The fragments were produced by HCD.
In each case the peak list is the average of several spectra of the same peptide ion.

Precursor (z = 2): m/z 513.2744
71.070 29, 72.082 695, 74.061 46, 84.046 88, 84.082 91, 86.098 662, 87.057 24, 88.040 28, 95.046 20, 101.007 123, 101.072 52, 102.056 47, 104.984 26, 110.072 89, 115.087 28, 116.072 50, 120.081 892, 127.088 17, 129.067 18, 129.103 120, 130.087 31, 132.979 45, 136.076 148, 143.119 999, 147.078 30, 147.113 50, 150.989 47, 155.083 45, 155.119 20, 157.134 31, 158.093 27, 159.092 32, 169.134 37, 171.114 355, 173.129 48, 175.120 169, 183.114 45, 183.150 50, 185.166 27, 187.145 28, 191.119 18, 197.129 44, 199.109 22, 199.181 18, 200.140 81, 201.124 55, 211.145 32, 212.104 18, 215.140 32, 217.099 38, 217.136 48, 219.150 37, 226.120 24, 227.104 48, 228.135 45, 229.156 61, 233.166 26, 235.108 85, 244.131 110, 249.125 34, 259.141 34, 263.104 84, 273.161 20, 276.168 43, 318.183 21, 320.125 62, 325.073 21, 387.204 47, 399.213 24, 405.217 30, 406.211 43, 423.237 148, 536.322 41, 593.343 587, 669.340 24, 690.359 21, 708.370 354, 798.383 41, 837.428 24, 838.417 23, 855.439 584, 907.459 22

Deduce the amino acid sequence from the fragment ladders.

The neutral mass calculated from the precursor m/z 513.2744 and charge 2+ is 1024.534 Da.

From a start of water plus a proton (19.018), the y ions read from the C-terminal end:
y1 175.120: +156.102 = R
y2 276.168: +101.048 = T
y3 423.237: +147.069 = F
y4 536.322: +113.085 = L/I
y5 593.343: +57.021 = G
y6 708.370: +115.027 = D
y7 855.439: +147.069 = F
Interval from the last y ion to the full peptide (MH+): 170.10 = a gap that fits A + V, or G + L/I (order open)

From the N-terminus, the b series, with one proton (1.007) as its origin:
b2 171.114: +170.107 = a gap that fits A + V, or G + L/I (order open)
b3 318.183: +147.069 = F

These singly charged ions give only part of the sequence: [gap 170.107]FDGLFTR. L stands for leucine or isoleucine, which have the same mass.

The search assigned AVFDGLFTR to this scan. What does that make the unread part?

170.107 = AV (calculated 170.106)
Peptide mass: 1024.534 Da (calculated).

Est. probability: 0.99
Ions assigned:
- 72.08: imm V
- 74.06: imm T
- 86.10: imm L/I
- 88.04: imm D
- 120.08: imm F
- 143.12: a2
- 158.09: y1-NH3
- 171.11: b2
- 175.12: y1
- 235.11: internal FD-CO
- 249.13: internal FT
- 259.14: y2-NH3
- 263.10: internal FD
- 276.17: y2
- 318.18: b3
- 320.13: internal FDG
- 406.21: y3-NH3
- 423.24: y3
- 536.32: y4
- 593.34: y5
- 690.36: y6-H2O
- 708.37: y6
- 837.43: y7-H2O
- 838.42: y7-NH3
- 855.44: y7